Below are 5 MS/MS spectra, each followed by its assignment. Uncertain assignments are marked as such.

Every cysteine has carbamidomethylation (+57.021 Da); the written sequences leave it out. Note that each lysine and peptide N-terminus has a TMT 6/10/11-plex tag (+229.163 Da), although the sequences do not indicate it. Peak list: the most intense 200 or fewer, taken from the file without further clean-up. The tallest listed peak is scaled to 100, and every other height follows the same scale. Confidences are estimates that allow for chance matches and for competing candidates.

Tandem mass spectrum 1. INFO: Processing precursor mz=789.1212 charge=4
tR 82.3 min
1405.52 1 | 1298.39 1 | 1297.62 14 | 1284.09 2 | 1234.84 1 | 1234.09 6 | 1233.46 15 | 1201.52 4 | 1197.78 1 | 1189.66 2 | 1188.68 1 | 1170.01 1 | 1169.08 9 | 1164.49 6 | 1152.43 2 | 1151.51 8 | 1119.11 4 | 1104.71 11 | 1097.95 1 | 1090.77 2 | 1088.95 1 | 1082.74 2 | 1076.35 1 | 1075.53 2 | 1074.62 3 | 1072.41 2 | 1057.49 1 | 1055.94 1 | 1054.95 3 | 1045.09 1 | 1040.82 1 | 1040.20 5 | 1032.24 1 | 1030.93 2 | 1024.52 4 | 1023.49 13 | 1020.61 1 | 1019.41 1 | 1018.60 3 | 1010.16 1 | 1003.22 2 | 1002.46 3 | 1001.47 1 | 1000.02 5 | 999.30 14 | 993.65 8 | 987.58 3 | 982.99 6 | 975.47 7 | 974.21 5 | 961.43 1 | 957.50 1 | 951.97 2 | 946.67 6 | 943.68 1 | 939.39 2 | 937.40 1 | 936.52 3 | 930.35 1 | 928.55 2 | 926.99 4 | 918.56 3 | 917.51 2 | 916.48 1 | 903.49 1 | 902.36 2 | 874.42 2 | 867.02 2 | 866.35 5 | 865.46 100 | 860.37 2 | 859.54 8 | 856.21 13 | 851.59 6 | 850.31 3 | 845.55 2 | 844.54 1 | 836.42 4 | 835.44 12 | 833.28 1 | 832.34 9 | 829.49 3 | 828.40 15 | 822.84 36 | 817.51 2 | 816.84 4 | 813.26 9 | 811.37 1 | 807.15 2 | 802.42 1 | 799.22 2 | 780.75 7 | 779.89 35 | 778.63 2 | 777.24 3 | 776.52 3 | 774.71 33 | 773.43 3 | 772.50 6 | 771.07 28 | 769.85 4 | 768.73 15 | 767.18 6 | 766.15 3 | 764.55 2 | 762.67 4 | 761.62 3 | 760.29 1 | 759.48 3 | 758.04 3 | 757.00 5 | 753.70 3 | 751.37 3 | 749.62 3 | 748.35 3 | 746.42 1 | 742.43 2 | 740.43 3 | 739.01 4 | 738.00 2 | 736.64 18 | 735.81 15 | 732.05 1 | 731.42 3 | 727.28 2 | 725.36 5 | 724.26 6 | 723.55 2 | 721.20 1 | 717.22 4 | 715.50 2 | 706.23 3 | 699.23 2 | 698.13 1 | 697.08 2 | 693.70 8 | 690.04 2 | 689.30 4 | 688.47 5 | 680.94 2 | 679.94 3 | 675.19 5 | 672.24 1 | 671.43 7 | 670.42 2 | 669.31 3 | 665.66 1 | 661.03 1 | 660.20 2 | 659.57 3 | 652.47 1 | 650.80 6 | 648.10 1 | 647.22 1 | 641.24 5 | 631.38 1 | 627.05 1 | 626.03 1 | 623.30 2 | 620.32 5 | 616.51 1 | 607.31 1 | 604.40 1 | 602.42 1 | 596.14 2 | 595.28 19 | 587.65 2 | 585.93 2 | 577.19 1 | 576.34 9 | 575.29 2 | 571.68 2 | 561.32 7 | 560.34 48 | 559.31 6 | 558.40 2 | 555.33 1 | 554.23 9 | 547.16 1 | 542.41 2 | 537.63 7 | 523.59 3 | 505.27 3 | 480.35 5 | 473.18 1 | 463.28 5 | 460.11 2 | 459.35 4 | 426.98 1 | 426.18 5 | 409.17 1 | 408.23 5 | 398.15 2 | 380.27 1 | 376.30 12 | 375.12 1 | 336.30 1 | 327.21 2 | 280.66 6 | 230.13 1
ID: KAGEDDDERECGEEEEEQPSK (almost certain)
Annotated peaks: y1 (376.30), y2 (463.28), y3 (560.34), y3 isotope (561.32), b7++ (595.28), y4 (688.47), b14+++ (693.70), b15+++ (736.64), y17+++ (771.07), b16+++ (779.89), b17+++ (822.84), b18+++ (865.46), y14++ (982.99), b6 (1074.62), b15++ (1104.71), b16++ (1169.08), b17++ (1233.46), b18++ (1297.62)

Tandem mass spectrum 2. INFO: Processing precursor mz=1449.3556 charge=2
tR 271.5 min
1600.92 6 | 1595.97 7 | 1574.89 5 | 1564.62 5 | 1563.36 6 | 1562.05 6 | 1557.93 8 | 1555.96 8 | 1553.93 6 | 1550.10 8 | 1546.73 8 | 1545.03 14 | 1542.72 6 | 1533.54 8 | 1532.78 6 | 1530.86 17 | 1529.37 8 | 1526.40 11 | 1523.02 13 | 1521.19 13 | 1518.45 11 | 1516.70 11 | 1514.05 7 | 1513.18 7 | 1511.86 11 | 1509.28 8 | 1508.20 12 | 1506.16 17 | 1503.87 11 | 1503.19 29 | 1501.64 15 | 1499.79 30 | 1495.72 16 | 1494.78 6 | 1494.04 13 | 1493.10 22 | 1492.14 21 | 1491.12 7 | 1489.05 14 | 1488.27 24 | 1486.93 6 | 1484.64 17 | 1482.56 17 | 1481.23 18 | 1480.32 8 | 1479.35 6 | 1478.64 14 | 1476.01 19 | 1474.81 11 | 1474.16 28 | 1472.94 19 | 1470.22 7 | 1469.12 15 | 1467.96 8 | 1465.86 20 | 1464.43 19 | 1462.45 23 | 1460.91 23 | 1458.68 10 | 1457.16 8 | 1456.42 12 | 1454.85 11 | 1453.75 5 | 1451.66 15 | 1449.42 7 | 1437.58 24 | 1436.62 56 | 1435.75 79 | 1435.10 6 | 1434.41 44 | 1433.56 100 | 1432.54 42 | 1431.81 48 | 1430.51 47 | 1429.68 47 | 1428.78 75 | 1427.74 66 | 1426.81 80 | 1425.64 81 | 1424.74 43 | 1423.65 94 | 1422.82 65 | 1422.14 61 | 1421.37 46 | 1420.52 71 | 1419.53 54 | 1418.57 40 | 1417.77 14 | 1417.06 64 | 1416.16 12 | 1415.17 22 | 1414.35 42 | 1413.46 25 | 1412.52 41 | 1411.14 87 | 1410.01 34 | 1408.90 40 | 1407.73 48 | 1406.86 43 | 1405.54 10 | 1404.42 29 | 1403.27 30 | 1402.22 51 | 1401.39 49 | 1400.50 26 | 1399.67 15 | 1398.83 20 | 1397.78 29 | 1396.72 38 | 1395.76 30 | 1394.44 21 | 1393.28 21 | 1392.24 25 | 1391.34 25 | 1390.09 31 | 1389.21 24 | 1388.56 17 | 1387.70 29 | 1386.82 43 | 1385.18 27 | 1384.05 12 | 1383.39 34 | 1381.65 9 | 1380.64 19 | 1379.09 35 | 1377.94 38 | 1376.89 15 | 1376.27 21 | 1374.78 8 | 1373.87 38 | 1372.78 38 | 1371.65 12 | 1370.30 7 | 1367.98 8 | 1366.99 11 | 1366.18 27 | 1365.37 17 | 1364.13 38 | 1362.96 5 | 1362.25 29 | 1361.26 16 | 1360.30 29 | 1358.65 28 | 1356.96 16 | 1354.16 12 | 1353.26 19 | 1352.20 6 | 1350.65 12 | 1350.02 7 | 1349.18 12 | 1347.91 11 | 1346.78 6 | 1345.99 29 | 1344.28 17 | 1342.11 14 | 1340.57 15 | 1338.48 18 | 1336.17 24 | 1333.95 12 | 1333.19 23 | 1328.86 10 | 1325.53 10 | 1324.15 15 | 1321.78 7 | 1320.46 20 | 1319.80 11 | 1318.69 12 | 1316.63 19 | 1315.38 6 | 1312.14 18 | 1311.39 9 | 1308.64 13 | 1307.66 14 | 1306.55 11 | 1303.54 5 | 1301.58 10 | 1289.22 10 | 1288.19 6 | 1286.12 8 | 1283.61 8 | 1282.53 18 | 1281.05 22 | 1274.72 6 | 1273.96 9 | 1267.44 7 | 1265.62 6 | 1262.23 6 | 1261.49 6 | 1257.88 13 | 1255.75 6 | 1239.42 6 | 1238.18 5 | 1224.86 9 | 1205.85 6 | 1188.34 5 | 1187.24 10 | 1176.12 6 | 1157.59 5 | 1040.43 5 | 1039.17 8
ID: none found

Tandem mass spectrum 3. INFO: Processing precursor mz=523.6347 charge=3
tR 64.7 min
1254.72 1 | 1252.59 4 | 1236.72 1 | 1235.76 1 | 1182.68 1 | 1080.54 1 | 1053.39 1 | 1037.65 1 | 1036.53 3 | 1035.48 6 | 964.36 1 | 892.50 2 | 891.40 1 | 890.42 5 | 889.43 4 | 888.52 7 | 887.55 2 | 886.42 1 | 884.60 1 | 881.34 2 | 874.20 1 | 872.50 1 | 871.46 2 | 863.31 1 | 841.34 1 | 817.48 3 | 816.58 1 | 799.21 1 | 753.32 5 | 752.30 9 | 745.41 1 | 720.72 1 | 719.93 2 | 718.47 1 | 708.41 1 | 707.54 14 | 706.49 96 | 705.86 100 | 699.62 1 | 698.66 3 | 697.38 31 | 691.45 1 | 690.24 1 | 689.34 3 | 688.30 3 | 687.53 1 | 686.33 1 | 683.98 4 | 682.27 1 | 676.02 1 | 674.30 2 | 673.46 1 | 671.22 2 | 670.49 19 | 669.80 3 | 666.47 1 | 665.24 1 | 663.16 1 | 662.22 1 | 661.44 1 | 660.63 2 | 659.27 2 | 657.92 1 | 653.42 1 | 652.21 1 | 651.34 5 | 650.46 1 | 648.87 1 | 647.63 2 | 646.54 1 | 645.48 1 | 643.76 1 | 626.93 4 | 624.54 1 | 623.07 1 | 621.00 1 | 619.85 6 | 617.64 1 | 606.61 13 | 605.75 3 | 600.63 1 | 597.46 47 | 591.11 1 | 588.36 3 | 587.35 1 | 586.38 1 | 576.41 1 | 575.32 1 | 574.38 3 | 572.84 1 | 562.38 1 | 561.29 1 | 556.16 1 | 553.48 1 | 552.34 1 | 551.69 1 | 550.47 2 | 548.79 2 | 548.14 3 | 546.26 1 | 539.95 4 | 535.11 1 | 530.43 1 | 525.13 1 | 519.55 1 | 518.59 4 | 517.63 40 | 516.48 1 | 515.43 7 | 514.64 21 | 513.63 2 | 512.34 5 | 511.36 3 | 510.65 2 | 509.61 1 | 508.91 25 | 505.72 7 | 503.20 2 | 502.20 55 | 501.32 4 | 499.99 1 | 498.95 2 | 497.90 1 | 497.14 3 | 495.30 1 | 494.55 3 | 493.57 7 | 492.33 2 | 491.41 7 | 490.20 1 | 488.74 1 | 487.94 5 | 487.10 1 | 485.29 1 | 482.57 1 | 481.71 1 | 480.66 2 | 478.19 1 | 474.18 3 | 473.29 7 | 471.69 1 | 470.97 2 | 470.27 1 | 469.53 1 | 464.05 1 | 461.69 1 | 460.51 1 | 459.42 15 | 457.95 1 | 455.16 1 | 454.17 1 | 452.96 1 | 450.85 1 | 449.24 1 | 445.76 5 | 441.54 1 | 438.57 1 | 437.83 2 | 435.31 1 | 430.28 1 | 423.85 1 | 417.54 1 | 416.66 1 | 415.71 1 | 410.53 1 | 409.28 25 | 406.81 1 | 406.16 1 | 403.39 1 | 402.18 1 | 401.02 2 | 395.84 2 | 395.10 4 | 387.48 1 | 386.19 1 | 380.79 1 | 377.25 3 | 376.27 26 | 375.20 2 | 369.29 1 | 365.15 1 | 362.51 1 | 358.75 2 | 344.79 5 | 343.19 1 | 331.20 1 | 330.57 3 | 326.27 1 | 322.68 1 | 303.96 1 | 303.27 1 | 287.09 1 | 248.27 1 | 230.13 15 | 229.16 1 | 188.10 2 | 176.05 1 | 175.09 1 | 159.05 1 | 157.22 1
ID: TKETCDK (highly likely)
Annotated peaks: b2++ (344.79), y1 (376.27), y1 isotope (377.25), b3++ (409.28), y2-H2O (473.29), y2 (491.41), y2 isotope (492.33), p-H2O+++ (517.63), b5++ (539.95), b6++ (597.46), y6++ (619.85), y3 (651.34), y3 isotope (652.21), b2-H2O (670.49), y4 (752.30), y4 isotope (753.32), b3 (817.48), y5 (881.34)

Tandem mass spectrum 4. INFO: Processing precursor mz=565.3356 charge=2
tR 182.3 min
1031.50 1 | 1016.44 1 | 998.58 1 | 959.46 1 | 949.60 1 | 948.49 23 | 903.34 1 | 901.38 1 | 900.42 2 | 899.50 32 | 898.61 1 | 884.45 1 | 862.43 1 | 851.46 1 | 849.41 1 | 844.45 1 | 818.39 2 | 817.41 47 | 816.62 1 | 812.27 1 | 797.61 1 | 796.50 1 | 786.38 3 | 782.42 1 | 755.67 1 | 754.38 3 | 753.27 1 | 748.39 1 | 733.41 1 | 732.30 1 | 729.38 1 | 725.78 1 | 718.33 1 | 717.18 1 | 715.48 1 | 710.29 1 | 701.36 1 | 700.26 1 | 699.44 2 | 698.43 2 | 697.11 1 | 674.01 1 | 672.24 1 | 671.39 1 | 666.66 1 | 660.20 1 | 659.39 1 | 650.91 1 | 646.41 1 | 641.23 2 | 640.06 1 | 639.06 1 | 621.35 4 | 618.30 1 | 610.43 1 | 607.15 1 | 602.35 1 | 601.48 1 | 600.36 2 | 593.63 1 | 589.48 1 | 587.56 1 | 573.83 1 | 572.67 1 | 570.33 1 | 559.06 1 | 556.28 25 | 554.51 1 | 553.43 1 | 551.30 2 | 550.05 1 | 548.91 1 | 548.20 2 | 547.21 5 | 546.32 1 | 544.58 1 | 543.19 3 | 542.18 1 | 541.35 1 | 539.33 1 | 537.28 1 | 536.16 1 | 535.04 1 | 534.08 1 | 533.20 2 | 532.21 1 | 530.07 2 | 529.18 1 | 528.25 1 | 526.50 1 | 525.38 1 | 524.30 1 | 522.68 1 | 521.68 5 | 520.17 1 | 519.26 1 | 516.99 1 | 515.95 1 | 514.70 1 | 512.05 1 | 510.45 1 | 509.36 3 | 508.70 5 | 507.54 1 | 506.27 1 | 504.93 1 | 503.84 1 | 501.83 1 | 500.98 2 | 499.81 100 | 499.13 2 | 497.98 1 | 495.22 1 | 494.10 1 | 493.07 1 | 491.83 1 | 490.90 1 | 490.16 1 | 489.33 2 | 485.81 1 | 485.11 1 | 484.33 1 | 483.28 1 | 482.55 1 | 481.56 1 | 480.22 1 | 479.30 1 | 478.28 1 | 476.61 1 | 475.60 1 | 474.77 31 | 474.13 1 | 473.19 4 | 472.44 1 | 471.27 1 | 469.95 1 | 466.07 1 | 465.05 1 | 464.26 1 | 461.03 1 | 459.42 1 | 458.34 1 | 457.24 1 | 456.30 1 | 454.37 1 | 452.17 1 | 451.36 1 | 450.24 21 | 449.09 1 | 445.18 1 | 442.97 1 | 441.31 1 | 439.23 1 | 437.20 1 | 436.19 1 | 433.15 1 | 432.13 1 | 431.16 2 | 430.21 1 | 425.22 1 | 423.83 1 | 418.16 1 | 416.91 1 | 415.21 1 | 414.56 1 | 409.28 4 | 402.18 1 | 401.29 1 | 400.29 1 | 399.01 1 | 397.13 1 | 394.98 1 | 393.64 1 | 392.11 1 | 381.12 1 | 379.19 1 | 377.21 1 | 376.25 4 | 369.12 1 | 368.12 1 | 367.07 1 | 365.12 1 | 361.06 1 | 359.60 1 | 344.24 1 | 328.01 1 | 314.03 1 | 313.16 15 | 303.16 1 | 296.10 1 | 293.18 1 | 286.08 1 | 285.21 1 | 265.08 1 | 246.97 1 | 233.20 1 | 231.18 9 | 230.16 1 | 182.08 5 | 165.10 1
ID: no confident match

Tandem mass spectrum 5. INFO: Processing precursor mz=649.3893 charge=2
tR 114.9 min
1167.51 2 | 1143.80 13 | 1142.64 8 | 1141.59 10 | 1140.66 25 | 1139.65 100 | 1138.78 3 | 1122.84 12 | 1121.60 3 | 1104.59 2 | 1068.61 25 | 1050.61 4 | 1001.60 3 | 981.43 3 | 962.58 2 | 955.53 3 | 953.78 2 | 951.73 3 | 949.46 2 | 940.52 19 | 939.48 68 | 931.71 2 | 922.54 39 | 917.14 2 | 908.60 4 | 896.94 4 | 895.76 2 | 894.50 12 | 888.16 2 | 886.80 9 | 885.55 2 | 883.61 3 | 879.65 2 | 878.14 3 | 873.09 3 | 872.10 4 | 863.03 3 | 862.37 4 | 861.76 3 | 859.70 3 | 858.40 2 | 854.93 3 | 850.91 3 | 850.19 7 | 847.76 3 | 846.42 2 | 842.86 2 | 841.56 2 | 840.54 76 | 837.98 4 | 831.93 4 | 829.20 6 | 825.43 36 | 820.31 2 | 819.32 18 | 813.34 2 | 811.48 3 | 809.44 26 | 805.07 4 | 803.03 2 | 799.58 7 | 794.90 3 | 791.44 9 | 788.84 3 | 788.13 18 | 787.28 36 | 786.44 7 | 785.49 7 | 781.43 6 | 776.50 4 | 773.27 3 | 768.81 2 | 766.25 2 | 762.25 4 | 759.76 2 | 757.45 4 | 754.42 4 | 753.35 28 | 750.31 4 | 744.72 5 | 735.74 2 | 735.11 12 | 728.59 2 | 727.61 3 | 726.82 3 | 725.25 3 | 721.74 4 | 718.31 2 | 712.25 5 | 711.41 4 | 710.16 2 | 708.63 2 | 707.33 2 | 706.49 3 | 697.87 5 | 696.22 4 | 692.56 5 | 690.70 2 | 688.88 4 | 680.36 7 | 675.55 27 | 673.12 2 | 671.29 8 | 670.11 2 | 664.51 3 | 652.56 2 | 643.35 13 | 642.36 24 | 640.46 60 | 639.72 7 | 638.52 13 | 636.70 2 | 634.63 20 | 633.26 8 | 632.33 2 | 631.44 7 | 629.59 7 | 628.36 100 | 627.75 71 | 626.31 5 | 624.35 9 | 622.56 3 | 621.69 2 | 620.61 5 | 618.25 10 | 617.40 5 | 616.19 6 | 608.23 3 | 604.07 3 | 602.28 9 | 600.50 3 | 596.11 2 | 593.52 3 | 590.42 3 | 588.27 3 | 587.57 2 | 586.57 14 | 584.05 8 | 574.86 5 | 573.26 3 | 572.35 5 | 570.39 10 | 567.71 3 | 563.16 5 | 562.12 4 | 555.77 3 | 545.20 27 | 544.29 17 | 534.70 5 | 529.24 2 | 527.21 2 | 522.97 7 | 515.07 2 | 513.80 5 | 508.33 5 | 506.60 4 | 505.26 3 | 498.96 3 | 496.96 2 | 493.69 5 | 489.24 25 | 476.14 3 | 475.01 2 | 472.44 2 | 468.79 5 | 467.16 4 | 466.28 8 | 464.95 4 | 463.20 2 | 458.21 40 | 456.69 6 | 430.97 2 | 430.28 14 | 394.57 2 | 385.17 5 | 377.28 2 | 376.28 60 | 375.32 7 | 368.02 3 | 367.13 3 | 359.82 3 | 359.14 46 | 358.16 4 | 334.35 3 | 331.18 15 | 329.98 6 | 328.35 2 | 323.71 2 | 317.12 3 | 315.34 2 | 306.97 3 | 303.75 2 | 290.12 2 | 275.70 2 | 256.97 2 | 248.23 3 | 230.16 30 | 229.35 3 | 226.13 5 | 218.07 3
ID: EVSTYIK (about even)
Annotated peaks: a1 (331.18), b1 (359.14), y1 (376.28), a2 (430.28), b2 (458.21), y2 (489.24), b3 (545.20), b4-H2O (628.36), p-H2O++ (640.46), y4 (753.35), y4 isotope (754.42), b5-H2O (791.44), b5 (809.44), y5 (840.54), y5 isotope (841.56), b6 (922.54), y6 (939.48), y6 isotope (940.52)

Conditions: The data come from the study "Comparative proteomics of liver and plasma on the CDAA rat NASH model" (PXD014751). Source organism: Rattus norvegicus. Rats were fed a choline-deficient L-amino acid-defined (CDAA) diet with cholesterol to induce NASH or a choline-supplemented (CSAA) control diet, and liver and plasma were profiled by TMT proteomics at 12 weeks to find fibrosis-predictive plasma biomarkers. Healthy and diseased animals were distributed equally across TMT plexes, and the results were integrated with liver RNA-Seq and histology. Conditions of this sample: strain: Han Wistar (RjHan:WI); time: 12 weeks on diet; diet: CDAA and CSAA animals mixed in one TMT plex. The protein sample was treated with trypsin for digestion. The peptide ions were fragmented by CID; the mass spectrometer was Orbitrap Fusion Lumos. The fragment scans are low resolution (about ±0.5 m/z).